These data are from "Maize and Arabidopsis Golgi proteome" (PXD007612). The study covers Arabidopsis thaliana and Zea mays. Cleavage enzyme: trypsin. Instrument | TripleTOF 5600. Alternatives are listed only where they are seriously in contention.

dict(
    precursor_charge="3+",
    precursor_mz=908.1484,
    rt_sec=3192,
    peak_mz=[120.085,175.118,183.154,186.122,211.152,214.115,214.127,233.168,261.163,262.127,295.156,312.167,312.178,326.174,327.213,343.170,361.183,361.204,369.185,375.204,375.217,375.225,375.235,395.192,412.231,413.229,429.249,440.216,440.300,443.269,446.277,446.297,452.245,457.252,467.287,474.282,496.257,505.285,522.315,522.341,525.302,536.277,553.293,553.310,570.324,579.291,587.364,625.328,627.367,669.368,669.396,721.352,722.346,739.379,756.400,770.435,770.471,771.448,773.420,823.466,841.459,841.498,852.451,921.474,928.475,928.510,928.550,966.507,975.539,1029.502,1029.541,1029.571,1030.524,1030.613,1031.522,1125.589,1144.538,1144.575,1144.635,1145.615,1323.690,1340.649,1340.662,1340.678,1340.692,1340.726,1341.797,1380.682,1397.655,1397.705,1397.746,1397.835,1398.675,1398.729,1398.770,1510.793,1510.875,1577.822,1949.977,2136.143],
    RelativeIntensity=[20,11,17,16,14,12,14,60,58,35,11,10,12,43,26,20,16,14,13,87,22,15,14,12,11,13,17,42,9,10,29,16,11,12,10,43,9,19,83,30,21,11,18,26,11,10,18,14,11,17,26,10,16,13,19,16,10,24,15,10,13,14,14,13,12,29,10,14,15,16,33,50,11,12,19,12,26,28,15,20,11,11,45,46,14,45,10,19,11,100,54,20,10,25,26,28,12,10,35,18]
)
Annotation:
175.118,y1 +R
312.178,y2 +H
522.315,y4 +PI
669.396,y5 +F
770.435,y6 +T
841.459,y7 +A
928.510,y8 +S
1029.541,y9 +T
1144.575,y10 +D
1340.692,y12 +PV
1397.705,y13 +G
1510.793,y14 +L
1949.977,y18
975.539,y18^2
2136.143,y20 +GE
261.163,b2 +IF
375.204,b3 +N
474.282,b4 +V
587.364,b5 +L
773.420,b7 +GE
295.156,y2-17
505.285,y4-17
823.466,y7-18
412.231,y7-18^2
1323.690,y12-17
1380.682,y13-17
1031.522,y19-17^2
457.252,b4-17
570.324,b5-17
627.367,b6-17
756.400,b7-17
852.451,b8-18
966.507,b9-17
233.168,a2
446.277,a4
186.122,NV-28 internal
214.115,NV internal
326.174,PID internal
361.183,FNV internal
440.216,PIDN internal
553.293,PIDNL internal
Rank 1: IFNVLGEPIDNLGPVDTSATFPIHR
Reliability: 0.99
Modifications: none
Mass error: +3.9 ppm
Matched intensity: 50%
Bonds covered: 17 of 24
Neutral mass: 2721.423 Da
Residues the ladder does not order: I1-F2, G6-E7, P8-N11, P14-V15, P22-I23